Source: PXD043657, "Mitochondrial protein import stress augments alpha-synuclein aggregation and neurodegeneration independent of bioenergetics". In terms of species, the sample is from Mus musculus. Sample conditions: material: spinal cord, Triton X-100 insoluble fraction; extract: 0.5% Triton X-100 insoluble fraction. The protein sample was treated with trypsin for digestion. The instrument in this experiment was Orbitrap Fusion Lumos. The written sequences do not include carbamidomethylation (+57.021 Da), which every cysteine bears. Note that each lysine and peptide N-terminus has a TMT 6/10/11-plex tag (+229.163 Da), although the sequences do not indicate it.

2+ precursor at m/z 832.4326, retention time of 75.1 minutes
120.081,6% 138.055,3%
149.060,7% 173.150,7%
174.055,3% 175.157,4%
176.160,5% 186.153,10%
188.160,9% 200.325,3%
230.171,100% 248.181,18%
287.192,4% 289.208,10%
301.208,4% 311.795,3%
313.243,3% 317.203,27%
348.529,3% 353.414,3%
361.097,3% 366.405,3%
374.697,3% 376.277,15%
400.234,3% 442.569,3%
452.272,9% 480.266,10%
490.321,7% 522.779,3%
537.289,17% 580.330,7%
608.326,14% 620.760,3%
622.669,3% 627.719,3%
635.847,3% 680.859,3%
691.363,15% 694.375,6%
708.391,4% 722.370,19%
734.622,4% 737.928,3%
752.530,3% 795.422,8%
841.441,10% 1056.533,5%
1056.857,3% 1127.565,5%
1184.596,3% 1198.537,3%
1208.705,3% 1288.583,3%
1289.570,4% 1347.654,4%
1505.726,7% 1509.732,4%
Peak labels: [(376.277, "y1 +K"), (490.321, "y2 +N"), (708.391, "y3 +W(diox)"), (795.422, "y4 +S"), (1056.533, "y6 +NF"), (1127.565, "y7 +A"), (1184.596, "y8 +G"), (1347.654, "y9 +Y"), (317.203, "b1 +S"), (480.266, "b2 +Y"), (537.289, "b3 +G"), (608.326, "b4 +A"), (722.370, "b5 +N"), (1288.583, "b9"), (691.363, "y3-NH3"), (289.208, "a1"), (452.272, "a2"), (580.330, "a4"), (694.375, "a5"), (120.081, "Imm-F"), (230.171, "tag ion")]
Shortlist:
* SYGANFSW(diox)NK: 90%
Modified residues: dioxidation on W8; Chemical formula: C70[13C]8H112N16[15N]2O22; Backbone bonds with an ion: 9 of 9; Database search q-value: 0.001; Taxon: Mus musculus